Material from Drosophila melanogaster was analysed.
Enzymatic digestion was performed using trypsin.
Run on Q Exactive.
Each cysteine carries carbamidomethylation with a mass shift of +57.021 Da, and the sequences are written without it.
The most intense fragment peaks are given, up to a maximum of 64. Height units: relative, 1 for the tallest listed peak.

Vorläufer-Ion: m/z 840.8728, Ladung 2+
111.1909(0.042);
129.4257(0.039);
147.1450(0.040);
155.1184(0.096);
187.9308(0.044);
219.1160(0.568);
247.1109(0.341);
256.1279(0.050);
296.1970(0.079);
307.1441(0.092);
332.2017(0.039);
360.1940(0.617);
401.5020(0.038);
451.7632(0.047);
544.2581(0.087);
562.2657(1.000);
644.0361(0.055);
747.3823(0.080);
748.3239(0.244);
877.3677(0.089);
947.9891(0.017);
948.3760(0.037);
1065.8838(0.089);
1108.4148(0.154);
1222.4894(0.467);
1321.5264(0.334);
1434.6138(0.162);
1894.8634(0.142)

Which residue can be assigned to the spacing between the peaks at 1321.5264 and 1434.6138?
The gap amounts to 113.0874; the matching residue is leucine or isoleucine (L/I) at residue mass 113.0841.

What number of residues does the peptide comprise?
15 residues in total.

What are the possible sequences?
M[Oxidation]VIVNCAEGEPGTCK (high, 99%)

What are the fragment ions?
mz,ion
307.1441,y2
562.2657,y5
748.3239,y7
877.3677,y8
1222.4894,y11
1321.5264,y12
1434.6138,y13
247.1109,b2
360.1940,b3
544.2581,y5-H2O
296.1970,b3-CH4SO
219.1160,a2
332.2017,a3
256.1279,PGT internal